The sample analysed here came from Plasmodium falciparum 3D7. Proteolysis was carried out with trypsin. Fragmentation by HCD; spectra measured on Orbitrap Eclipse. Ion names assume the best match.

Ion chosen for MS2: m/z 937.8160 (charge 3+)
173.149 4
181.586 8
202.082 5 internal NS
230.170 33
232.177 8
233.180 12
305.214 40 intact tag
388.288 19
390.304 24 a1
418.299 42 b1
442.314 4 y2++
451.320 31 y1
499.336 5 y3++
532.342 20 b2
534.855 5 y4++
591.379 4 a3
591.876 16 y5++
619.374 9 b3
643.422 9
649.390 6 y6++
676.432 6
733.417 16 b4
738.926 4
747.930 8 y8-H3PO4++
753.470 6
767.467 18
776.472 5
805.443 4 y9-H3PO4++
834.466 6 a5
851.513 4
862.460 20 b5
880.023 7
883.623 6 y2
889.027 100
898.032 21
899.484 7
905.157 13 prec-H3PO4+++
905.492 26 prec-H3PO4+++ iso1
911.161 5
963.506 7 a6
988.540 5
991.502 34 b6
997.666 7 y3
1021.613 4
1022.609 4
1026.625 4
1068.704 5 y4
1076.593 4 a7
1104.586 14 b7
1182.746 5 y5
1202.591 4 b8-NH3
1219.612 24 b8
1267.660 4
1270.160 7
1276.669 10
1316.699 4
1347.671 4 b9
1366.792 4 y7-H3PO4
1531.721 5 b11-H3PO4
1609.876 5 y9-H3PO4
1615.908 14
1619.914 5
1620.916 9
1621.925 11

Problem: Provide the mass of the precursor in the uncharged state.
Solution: Computed: 2810.426 Da. Method: (m/z − 1.00728) × 3.

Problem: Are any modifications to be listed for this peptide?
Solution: Yes; a TMTpro tag on the N-terminus, phosphorylation on S10, a TMTpro tag on K15 and a TMTpro tag on K16.

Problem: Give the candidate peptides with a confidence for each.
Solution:
* (tmtpro)-INSNEEIDQS(ph)DNANK(tmtpro)K(tmtpro) (firm)

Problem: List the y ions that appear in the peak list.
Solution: y1, y2, y3, y4, y5 and y6.

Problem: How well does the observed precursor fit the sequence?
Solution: Using the theoretical m/z of 937.8162, one obtains an error of -0.3 ppm.